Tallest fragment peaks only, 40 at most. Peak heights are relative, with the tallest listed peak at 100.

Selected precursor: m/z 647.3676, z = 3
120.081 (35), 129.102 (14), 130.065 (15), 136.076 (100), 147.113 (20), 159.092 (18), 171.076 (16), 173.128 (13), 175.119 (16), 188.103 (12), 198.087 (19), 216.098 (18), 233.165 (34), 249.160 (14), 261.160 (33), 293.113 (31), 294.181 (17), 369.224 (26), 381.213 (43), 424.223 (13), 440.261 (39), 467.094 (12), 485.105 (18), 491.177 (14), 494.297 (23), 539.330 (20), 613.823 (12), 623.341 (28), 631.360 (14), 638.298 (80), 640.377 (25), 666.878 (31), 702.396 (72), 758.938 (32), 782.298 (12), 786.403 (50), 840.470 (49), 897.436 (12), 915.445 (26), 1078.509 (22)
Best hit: LFYIAASATNPRPHLIR
Match confidence: 90%
Modified residues: none | Mass error: +0.9 ppm | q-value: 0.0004 | Protein's organism: Phaffia rhodozyma | Order not fixed by the main ion series: L1-F2, S7-I16
Assigned peaks: 120.081 F immonium, 136.076 Y immonium, 175.119 y1, 233.165 a2, 261.160 b2, 424.223 b3, 631.360 y11(2+), 666.878 y12(2+), 702.396 y13(2+), 758.938 y14(2+), 840.470 y15(2+)
Likely co-fragmented peptide: QSYEYEISFK/2 at m/z 647.30, with 147.113 y1, 216.098 b2, 294.181 y2, 381.213 y3, 494.297 y4, 623.341 y5, 786.403 y6, 915.445 y7, 1078.509 y8

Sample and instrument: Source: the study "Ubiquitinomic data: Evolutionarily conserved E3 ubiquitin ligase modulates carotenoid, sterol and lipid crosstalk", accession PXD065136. The sample comes from Phaffia rhodozyma. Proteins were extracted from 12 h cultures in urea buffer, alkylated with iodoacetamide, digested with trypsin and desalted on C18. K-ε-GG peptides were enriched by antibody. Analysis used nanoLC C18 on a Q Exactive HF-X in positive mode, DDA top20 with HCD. Recorded for this sample: strain: CBS 6938; material: cells; time: 12 h culture; extract: K-ε-GG ubiquitin remnant peptide enrichment. The digestion used trypsin. Instrument and fragmentation method: Q Exactive HF-X, HCD.